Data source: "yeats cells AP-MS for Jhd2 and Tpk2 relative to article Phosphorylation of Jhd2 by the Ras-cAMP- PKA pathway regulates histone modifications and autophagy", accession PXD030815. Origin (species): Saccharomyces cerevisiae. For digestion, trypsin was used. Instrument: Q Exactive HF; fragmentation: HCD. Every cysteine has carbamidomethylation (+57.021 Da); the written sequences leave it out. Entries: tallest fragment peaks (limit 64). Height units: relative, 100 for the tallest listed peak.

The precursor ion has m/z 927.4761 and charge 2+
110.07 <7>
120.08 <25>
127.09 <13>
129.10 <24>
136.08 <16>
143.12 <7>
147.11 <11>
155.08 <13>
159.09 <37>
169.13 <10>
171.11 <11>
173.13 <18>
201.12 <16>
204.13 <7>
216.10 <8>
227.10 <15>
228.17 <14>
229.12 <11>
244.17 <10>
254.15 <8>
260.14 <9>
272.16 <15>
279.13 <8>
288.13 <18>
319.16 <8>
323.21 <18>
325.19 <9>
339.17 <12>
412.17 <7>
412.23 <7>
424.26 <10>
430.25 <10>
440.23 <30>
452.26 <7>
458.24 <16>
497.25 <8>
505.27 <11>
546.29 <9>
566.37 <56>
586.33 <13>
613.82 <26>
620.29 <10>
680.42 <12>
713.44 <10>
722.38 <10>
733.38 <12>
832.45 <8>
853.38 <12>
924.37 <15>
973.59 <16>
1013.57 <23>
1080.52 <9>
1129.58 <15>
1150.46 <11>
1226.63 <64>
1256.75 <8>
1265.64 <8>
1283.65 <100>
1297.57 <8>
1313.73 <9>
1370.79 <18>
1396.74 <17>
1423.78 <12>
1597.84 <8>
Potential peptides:
1) GITWIGPPAEVIDSVGDK (probable)
Elemental formula: C84H132N20O27; Calculated monoisotopic mass: 1852.9571 Da; Explained intensity: 54%; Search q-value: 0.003; Specificity: one end was not made by the enzyme
Assignments: y1 147.11, y3 319.16, y5 505.27, y6 620.29, y7 733.38, y8 832.45, y11 1129.58, y12 1226.63, y12²⁺ 613.82, y13 1283.65, y14 1396.74, b2 171.11, b3 272.16, b4 458.24, y1-H2O 129.10, y13-H2O 1265.64, b3-H2O 254.15, b4-H2O 440.23, a2 143.12, a3 244.17, a4 430.25, GP-CO internal 127.09, GP internal 155.08, EV-CO internal 201.12, EV internal 229.12, TW-CO internal 260.14, TW internal 288.13, imm W 159.09